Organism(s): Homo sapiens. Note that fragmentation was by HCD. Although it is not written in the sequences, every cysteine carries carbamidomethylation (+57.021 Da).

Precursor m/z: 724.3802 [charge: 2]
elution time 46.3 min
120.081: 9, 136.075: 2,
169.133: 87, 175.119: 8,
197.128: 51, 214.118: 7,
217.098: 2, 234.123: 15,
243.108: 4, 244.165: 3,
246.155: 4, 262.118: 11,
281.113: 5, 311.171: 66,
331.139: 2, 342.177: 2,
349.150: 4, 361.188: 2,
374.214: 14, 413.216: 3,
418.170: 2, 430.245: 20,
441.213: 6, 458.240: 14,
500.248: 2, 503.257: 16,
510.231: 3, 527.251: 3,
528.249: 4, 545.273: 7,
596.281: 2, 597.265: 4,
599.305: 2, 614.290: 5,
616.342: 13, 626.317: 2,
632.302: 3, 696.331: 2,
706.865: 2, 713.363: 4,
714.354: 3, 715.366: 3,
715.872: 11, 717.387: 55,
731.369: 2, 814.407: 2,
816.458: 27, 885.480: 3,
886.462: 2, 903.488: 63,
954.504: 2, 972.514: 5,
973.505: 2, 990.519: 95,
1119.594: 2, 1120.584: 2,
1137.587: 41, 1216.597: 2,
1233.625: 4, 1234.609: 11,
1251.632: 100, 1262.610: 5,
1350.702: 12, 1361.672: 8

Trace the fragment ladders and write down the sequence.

Since the precursor at m/z 724.3802 has charge 2+, its neutral mass is 1446.746 Da.

For the y series, read from the C-terminus and start from water plus a proton (19.018):
y1 175.119: +156.101 = R
y2 246.155: +71.036 = A
y3 374.214: +128.059 = Q
y4 503.257: +129.043 = E
y5 616.342: +113.085 = L/I
y6 717.387: +101.045 = T
y7 816.458: +99.071 = V
y8 903.488: +87.030 = S
y9 990.519: +87.031 = S
y10 1137.587: +147.068 = F
y11 1251.632: +114.045 = N
y12 1350.702: +99.070 = V
From the last y ion to the intact peptide (MH+): 97.05 = P

The b series goes from the N-terminus, and its starting value is a proton (1.007):
b2 197.128: +196.121 = a mass that would fit P + V
b3 311.171: +114.043 = N
b4 458.240: +147.069 = F
b5 545.273: +87.033 = S
b6 632.302: +87.029 = S
b7 731.369: +99.067 = V

The peptide assignment is PVNFSSVTLEQAR, for which the calculated mass is 1446.747 Da. Caveat: nothing in these steps tells L from I.

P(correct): 99%
Ion assignments: immonium F = 120.08, a2 = 169.13, y1 = 175.12, b2 = 197.13, internal VN = 214.12, internal NF-CO = 234.12, y2 = 246.16, internal NF = 262.12, b3 = 311.17, internal NFS-H2O = 331.14, internal NFS = 349.15, internal VNF = 361.19, y3 = 374.21, a4 = 430.25, b4-NH3 = 441.21, b4 = 458.24, y4 = 503.26, b5-NH3 = 528.25, b5 = 545.27, b6-H2O = 614.29, y5 = 616.34, y11++ = 626.32, b6 = 632.30, b7-H2O = 713.36, precursor-NH3++ = 715.87, y6 = 717.39, b7 = 731.37, b8-H2O = 814.41, y7 = 816.46, y8-H2O = 885.48, y8-NH3 = 886.46, y8 = 903.49, y9-H2O = 972.51, y9 = 990.52, y10 = 1137.59, y11-H2O = 1233.63, y11-NH3 = 1234.61, y11 = 1251.63, y12 = 1350.70